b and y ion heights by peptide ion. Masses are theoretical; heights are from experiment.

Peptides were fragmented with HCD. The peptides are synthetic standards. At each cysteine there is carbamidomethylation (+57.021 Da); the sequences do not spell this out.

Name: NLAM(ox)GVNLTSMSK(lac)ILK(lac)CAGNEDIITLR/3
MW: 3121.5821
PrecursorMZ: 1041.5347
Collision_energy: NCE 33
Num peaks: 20
175.1190 76 y1
228.1343 40 b2
288.2030 39 y2
299.1714 19 b3
389.2507 68 y3
446.2068 14 b4
502.3347 41 y4
602.2966 24 b6
615.4188 32 y5
716.3396 13 b7
730.4457 24 y6
829.4236 18 b8
859.4883 15 y7
930.4713 13 b9
973.5313 20 y8
1030.5527 100 y9
1101.5898 73 y10
1148.5438 9 b11
1435.6920 13 b13
1461.7366 9 y12

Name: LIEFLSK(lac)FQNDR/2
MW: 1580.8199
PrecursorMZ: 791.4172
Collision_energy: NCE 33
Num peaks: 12
175.1190 73 y1
227.1754 51 b2
356.2180 35 b3
404.1888 11 y3
503.2864 10 b4
532.2474 12 y4
679.3158 43 y5
879.4319 29 y6
966.4639 100 y7
1079.5480 45 y8
1226.6165 41 y9
1355.6591 46 y10

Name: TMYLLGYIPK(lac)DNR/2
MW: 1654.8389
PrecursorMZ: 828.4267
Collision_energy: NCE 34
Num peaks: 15
175.1190 15 y1
233.0954 46 b2
289.1619 33 y2
396.1588 43 b3
404.1888 3 y3
509.2428 7 b4
604.3049 2 y4
701.3577 65 y5
814.4418 21 y6
842.4117 1 b7
977.5051 24 y7
1034.5265 100 y8
1147.6106 49 y9
1260.6947 15 y10
1423.7579 7 y11

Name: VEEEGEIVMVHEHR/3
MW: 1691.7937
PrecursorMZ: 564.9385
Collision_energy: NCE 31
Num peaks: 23
175.1190 85 y1
229.1183 100 b2
289.6433 13 y4++
312.1779 44 y2
339.1775 13 y5++
358.1609 9 b3
404.6978 8 y6++
441.2205 18 y3
454.2320 19 y7++
510.7740 11 y8++
578.2794 61 y4
603.8060 39 y10++
668.3273 18 y11++
673.2675 5 b6
677.3478 56 y5
732.8486 6 y12++
786.3516 10 b7
797.3699 17 y13++
808.3882 57 y6
907.4567 54 y7
1020.5408 22 y8
1149.5834 3 y9
1206.6049 9 y10

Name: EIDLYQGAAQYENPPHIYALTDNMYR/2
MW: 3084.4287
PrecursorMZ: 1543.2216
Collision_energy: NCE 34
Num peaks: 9
175.1190 20 y1
358.1609 42 b3
471.2449 20 b4
583.2657 74 y4
698.2927 20 y5
983.4615 43 y8
1146.5248 55 y9
1259.6089 48 y10
1590.7733 100 y13

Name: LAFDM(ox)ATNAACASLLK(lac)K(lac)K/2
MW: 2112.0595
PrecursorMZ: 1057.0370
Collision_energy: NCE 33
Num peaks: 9
147.1128 35 y1
185.1284 28 b2
347.2289 100 y2
547.3450 57 y3
660.4291 66 y4
773.5131 34 y5
860.5452 48 y6
931.5823 38 y7
951.4241 21 b9

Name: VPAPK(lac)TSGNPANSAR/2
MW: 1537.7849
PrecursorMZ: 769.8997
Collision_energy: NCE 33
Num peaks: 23
175.1190 9 y1
197.1284 18 b2
246.1561 1 y2
268.1656 10 b3
333.1881 3 y3
365.2183 1 b4
447.2310 3 y4
518.2681 2 y5
565.3344 3 b5
587.7942 3 y11++
615.3209 21 y6
636.3206 100 y12++
671.8391 10 y13++
720.3655 12 y14++
729.3638 5 y7
786.3853 11 y8
873.4173 26 y9
924.4785 1 b9
974.4650 53 y10
1174.5811 14 y11
1271.6339 46 y12
1342.6710 27 y13
1439.7238 3 y14

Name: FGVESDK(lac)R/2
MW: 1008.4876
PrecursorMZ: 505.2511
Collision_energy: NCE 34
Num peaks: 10
175.1190 67 y1
205.0972 43 b2
304.1656 14 b3
375.2350 92 y2
490.2620 12 y3
520.2402 4 b5
577.2940 58 y4
706.3366 100 y5
805.4050 31 y6
862.4265 82 y7

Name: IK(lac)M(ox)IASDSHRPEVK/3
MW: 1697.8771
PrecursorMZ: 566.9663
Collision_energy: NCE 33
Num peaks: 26
147.1128 26 y1
246.1812 35 y2
314.2074 68 b2
323.1856 1 b5++
383.2219 3 y6++
426.7379 34 y7++
461.2428 19 b3
472.2766 22 y4
484.2514 3 y8++
527.7675 25 y9++
563.2860 51 y10++
574.3269 2 b4
614.3112 2 b10++
619.8280 59 y11++
628.3777 14 y5
645.3640 2 b5
693.3457 100 y12++
727.3588 10 b12++
765.4366 11 y6
776.8931 2 b13++
793.4037 53 y13++
852.4686 24 y7
967.4955 13 y8
1054.5276 35 y9
1125.5647 44 y10
1238.6488 12 y11

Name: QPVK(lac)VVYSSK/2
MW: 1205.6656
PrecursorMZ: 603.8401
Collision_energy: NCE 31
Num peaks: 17
147.1128 68 y1
226.1186 23 b2
234.1448 27 y2
321.1768 43 y3
325.1870 28 b3
441.7502 7 y7++
484.2402 42 y4
491.2844 18 y8++
525.3031 3 b4
539.8108 6 y9++
583.3086 100 y5
682.3770 42 y6
882.4931 22 y7
973.5353 1 b8
981.5615 8 y8
1060.5674 7 b9
1078.6143 5 y9